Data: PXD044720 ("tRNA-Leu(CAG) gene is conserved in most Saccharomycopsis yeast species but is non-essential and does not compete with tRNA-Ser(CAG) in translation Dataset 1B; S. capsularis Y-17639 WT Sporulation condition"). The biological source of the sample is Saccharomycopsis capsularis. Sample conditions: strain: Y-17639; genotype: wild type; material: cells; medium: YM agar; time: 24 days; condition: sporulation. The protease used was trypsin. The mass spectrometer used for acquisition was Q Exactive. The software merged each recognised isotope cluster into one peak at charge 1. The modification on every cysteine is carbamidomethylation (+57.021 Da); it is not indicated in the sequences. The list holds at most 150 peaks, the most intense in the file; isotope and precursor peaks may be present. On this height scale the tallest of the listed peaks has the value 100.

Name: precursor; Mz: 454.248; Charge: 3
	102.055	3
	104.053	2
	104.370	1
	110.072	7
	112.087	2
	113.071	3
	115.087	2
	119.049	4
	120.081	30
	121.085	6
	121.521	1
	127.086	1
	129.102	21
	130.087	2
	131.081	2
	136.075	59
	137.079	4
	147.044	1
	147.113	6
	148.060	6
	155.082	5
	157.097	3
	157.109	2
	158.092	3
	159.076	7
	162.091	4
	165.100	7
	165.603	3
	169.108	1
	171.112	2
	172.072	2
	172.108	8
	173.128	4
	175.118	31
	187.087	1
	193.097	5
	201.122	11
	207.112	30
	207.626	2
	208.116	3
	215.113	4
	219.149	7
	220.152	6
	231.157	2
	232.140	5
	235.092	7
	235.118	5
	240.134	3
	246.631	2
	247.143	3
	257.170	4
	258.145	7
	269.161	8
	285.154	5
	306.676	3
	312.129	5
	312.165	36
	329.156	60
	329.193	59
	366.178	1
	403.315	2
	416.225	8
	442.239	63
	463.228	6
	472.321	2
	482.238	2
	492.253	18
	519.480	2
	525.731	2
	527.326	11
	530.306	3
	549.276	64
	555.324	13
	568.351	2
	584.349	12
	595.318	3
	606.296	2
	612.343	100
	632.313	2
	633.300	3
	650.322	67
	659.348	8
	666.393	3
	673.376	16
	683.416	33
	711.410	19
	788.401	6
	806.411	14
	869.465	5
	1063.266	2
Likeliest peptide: RGDIIGVTGYPGR [confident]
Modified residues: none; Elemental formula: C59H97N19O18; Bond coverage: 10 of 12; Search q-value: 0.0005; Order not shown by the fragments: R1-D3
Identified fragments:
175.118 → y_1 +R
232.140 → y_2 +G
329.193 → y_3 +P
165.100 → y_3++
492.253 → y_4 +Y
246.631 → y_4++
549.276 → y_5 +G
650.322 → y_6 +T
806.411 → y_8 +GV
329.156 → b_3 +RGD
442.239 → b_4 +I
555.324 → b_5 +I
612.343 → b_6 +G
306.676 → b_6++
711.410 → b_7 +V
157.109 → y_1-H2O
158.092 → y_1-NH3
215.113 → y_2-NH3
312.165 → y_3-NH3
632.313 → y_6-H2O
633.300 → y_6-NH3
788.401 → y_8-H2O
312.129 → b_3-NH3
269.161 → b_5-H2O++
595.318 → b_6-NH3
527.326 → a_5
584.349 → a_6
683.416 → a_7
127.086 → int. PG-CO
129.102 → int. GV-CO
131.081 → int. TG-CO
155.082 → int. PG
157.097 → int. GV
159.076 → int. TG
171.112 → int. IG
173.128 → int. VT-CO
201.122 → int. VT
240.134 → int. GVT-H2O
258.145 → int. GVT
112.087 → Imm-R-NH3
136.075 → Imm-Y
137.079 → Imm-Y M+1
165.603 → y_3++ M+1